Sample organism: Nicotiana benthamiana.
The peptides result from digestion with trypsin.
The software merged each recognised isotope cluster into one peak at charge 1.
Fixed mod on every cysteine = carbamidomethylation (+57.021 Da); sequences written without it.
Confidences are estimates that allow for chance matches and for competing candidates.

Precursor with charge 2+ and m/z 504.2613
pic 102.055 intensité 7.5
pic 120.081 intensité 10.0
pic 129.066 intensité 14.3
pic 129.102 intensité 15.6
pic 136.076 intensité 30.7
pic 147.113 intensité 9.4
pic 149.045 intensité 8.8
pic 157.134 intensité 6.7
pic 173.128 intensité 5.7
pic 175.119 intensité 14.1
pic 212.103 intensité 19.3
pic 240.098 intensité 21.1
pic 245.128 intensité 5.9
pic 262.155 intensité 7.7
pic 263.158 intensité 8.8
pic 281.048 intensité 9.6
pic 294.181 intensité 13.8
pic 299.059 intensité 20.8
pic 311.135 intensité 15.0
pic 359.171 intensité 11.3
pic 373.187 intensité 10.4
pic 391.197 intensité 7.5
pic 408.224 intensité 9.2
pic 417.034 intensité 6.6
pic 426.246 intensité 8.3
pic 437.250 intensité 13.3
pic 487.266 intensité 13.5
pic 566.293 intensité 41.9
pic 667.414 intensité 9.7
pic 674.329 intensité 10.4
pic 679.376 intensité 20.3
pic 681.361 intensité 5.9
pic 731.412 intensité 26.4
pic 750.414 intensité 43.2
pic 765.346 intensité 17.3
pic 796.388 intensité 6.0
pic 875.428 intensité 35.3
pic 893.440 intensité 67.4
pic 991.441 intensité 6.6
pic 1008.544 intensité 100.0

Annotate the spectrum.
750.414 [y6]; 566.293 [y4]; 136.076 [imm Y]; 240.098 [b2-H2O]; 679.376 [y5]; 311.135 [b3-H2O]; 175.119 [y1]; 437.250 [y3]; 102.055 [a1]

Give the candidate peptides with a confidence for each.
  EQAIEYVR (99%)

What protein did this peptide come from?
Vacuolar protein sorting-associated protein 4-like isoform X1 (LOC104249804, A0A1U7YKJ2, Nicotiana sylvestris), residues 7 to 14; number of other genes with the same peptide: 2.